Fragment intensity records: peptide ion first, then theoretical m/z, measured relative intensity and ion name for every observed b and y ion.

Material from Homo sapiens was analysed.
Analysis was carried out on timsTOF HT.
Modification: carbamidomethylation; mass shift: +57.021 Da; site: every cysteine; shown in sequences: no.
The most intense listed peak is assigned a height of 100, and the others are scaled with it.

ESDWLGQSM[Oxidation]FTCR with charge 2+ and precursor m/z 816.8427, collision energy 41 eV
332.109 37 b3
335.150 100 y2
436.197 87 y3
518.188 31 b4
583.266 52 y4
631.272 75 b5
688.294 76 b6
730.301 26 y5
816.352 24 b7
817.333 60 y6
903.384 43 b8
945.392 34 y7
1002.413 71 y8
1050.420 50 b9
1115.497 62 y9
1301.577 35 y10

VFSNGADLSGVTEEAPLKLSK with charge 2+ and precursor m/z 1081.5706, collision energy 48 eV
334.176 64 b3
347.229 35 y3
475.324 33 y4
505.241 38 b5
576.278 31 b6
588.408 38 y5
685.461 100 y6
691.305 49 b7
756.498 71 y7
804.389 32 b8
891.421 38 b9
948.442 28 b10
1014.583 32 y9
1047.510 56 b11
1115.631 30 y10
1271.721 37 y12
1358.753 29 y13

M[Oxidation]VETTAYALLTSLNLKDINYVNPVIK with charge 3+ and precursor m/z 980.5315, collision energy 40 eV
247.111 75 b2
376.154 43 b3
456.318 55 y4
477.201 56 b4
570.361 43 y5
765.438 65 y13^2
832.493 34 y7
865.496 57 y15^2
916.020 37 y16^2
946.536 23 y8
972.562 57 y17^2
996.471 31 b9
1054.551 45 b19^2
1059.620 43 y9
1064.622 55 y19^2
1109.555 33 b10
1146.154 48 y20^2
1174.647 39 y10
1181.673 75 y21^2
1232.197 25 y22^2
1282.720 100 y23^2
1347.242 46 y24^2

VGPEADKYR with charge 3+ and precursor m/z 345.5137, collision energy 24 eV
338.182 70 y2
439.722 100 y7^2
466.277 78 y3
468.233 84 y8^2
581.304 54 y4
652.341 86 y5
781.384 46 y6

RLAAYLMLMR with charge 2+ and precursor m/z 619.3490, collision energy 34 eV
575.330 100 b5
663.368 43 y5
688.414 65 b6
819.455 38 b7
897.469 50 y7
932.539 56 b8
968.506 73 y8
1063.579 51 b9
1081.590 40 y9

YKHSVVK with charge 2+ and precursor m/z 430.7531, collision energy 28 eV
292.166 69 b2
432.282 30 y4
516.257 42 b4
569.341 100 y5
615.325 45 b5
697.436 55 y6
714.393 41 b6

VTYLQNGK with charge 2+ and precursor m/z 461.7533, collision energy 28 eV
318.177 24 y3
446.236 23 y4
559.320 100 y5
722.383 28 y6
823.431 72 y7

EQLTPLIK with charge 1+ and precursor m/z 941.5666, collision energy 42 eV
258.108 66 b2
371.193 57 b3
470.334 100 y4
472.240 68 b4
571.381 75 y5
682.377 60 b6
684.465 34 y6
795.461 35 b7
812.524 51 y7

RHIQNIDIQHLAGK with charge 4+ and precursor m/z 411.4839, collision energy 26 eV
268.159 84 b4^2
275.171 39 y3
294.167 24 b2
383.732 100 y7^2
388.255 24 y4
407.251 52 b3
439.236 55 b7^2
441.246 51 y8^2
525.314 65 y5
535.310 53 b4
649.353 34 b5
653.373 34 y6
762.437 43 b6
766.457 34 y7
877.464 73 b7
881.484 40 y8
990.548 21 b8
994.568 30 y9
1118.607 57 b9

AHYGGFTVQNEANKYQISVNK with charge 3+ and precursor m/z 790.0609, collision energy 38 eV
261.156 68 y2
372.167 72 b3
447.256 37 y4
486.210 100 b5
560.340 60 y5
582.822 54 y10^2
602.773 68 b11^2
633.278 34 b6
688.399 43 y6
704.365 44 y12^2
734.326 43 b7
833.394 34 b8
851.462 37 y7
868.452 61 y15^2
999.008 68 y18^2
1080.540 40 y19^2
1093.600 28 y9
1164.637 54 y10
1293.680 36 y11

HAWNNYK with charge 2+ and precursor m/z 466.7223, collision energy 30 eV
310.176 67 y2
424.219 62 y3
509.226 79 b4
538.262 100 y4
623.268 57 b5
724.341 51 y5
786.332 48 b6